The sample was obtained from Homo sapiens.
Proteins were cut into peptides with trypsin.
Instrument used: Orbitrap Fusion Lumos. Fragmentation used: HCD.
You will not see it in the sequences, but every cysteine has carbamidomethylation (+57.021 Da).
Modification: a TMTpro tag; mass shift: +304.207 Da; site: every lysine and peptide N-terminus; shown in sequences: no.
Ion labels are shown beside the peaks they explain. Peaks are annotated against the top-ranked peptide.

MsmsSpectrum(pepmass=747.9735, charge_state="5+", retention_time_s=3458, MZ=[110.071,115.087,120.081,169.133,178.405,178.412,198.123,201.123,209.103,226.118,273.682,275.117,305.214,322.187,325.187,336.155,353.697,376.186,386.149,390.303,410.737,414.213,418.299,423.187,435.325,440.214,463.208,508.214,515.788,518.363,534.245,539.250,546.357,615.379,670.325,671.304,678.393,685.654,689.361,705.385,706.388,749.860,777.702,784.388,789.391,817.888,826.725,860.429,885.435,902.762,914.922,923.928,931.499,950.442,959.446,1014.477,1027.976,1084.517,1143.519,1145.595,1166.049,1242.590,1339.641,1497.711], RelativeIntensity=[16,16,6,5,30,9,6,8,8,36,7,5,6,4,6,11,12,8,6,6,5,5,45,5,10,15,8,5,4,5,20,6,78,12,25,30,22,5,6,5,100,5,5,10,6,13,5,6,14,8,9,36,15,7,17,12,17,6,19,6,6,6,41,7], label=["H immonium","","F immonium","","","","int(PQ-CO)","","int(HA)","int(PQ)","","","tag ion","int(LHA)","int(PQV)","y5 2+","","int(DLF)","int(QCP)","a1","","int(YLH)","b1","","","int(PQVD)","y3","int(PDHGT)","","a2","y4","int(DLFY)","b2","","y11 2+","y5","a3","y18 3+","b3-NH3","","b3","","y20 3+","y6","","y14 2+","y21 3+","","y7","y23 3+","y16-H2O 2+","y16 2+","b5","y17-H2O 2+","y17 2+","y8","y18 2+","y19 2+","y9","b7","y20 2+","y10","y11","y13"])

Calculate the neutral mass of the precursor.
Neutral mass = 5 × (m/z − 1.00728) = 3734.831 Da.

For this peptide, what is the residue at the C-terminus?
That is arginine (R).

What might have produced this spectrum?
1) LQCPQVDLFYLHAPDHGTPVEETLHACQR - 99%

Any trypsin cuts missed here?
There are none.